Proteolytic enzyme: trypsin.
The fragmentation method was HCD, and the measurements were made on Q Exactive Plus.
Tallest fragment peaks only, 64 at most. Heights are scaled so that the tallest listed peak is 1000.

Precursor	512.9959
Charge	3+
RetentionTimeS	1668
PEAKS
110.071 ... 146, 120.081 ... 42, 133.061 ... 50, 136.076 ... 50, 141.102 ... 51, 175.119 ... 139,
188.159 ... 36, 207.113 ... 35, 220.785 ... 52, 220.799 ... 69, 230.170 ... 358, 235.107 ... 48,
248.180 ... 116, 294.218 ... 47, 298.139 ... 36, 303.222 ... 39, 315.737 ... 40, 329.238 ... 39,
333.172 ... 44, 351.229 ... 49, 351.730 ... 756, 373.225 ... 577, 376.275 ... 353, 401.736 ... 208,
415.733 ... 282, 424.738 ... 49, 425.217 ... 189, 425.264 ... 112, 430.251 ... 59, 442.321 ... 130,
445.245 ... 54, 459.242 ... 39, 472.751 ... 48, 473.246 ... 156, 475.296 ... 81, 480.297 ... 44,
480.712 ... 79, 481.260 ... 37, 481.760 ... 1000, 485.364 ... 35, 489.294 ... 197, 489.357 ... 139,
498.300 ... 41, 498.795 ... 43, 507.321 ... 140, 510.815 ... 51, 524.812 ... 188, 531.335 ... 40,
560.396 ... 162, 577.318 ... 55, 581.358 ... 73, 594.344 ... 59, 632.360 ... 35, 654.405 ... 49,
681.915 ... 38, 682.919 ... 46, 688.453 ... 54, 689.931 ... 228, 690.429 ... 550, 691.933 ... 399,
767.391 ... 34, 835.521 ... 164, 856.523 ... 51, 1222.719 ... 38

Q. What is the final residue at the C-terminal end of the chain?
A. That is lysine (K).

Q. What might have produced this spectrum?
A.
  (tmt)-K(tmt)DFQAIK(tmt) (prob. 99%)

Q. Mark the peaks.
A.
- imm F, 120.081
- tag ion, 230.170
- b1^2, 294.218
- b2^2, 351.730
- y1, 376.275
- b3^2, 425.264
- b4^2, 489.294
- y2, 489.357
- precursor-NH3^3, 507.321
- b5^2, 524.812
- y3, 560.396
- b6^2, 581.358
- y4, 688.453
- y5, 835.521

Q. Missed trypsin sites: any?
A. It contains 1, located after K1.

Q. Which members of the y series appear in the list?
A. y1, y2, y3, y4 and y5.

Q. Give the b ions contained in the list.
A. b1, b2, b3, b4, b5 and b6.

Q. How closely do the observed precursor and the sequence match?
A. From the calculated m/z, 512.9954, an error of +1.0 ppm follows.